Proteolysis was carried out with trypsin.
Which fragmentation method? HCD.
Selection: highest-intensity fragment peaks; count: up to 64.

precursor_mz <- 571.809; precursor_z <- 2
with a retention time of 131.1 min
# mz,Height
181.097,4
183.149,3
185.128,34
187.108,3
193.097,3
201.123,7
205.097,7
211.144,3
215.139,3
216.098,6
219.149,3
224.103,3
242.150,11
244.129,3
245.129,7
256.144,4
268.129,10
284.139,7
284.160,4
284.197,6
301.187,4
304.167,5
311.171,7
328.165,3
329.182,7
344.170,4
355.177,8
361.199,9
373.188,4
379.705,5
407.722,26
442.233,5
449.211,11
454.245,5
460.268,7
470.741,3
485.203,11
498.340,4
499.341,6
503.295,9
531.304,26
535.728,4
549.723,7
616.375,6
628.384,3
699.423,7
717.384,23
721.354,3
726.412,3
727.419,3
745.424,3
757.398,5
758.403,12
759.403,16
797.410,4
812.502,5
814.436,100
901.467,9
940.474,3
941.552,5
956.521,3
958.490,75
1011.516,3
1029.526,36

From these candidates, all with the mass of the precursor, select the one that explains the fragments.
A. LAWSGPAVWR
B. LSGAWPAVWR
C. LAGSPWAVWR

Choose C, LAGSPWAVWR. Matched b and y fragment ions: 6 for A, 8 for B and 12 for C.

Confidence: firm
Labelled peaks: 361.199 = y(2), 460.268 = y(3), 531.304 = y(4), 717.384 = y(5), 814.436 = y(6), 407.722 = y(6)^2, 901.467 = y(7), 958.490 = y(8), 1029.526 = y(9), 185.128 = b(2), 242.150 = b(3), 329.182 = b(4), 344.170 = y(2)-NH3, 797.410 = y(6)-NH3, 442.233 = y(7)-H2O^2, 940.474 = y(8)-H2O, 470.741 = y(8)-H2O^2, 1011.516 = y(9)-H2O, 311.171 = b(4)-H2O, 301.187 = a(4), 216.098 = int(AGS), 256.144 = int(PW-CO), 284.139 = int(PW), 355.177 = int(PWA), 454.245 = int(PWAV)